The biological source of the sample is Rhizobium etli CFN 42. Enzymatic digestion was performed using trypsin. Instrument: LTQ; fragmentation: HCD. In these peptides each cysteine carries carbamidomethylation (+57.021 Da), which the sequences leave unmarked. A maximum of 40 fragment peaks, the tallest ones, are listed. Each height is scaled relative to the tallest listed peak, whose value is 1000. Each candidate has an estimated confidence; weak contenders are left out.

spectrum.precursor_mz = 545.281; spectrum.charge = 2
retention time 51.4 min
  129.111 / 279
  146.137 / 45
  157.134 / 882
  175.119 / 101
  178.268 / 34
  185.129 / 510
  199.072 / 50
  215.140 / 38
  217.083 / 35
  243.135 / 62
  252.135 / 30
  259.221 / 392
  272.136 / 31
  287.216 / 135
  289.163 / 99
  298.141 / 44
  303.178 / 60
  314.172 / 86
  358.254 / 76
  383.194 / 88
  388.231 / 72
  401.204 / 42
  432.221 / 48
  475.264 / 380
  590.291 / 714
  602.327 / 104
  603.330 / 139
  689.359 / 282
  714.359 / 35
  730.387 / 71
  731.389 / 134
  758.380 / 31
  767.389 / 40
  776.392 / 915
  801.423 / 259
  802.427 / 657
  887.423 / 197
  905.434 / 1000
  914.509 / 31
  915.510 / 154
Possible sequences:
  ALESVDSVNR, probability 0.99
PTMs: none | Formula: C44H76N14O18 | Calculated monoisotopic mass: 1088.5462 Da | Intensity explained: 67% | Protein match: Plasmid partitioning protein RepAa2 (repAa2, Q2K2C5) | Location: 381-390 | Organism: Rhizobium etli | Precursor neutral mass: 1088.547 Da
Peak assignments: 905.434 y(8), 776.392 y(7), 157.134 a(2), 590.291 y(5), 185.129 b(2), 475.264 y(4), 689.359 y(6), 887.423 y(8)-H2O, 175.119 y(1), 289.163 y(2), 383.194 b(4)-H2O, 314.172 b(3), 388.231 y(3), 243.135 int(LE), 199.072 int(ES-H2O), 401.204 b(4), 215.140 int(LE-CO), 217.083 int(ES), 758.380 y(7)-H2O, 272.136 y(2)-NH3